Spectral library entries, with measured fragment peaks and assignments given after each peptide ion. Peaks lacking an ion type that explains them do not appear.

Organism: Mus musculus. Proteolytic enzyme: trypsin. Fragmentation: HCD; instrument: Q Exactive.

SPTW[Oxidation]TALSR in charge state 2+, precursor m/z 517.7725
74.061	18	T immonium
86.097	100	L/I immonium
157.098	13	a2
158.093	6	y1-NH3
175.119	28	y1
185.093	11	b2
446.273	15	y4
547.323	12	y5
749.394	7	y6
850.446	8	y7
Chance of being right: 90%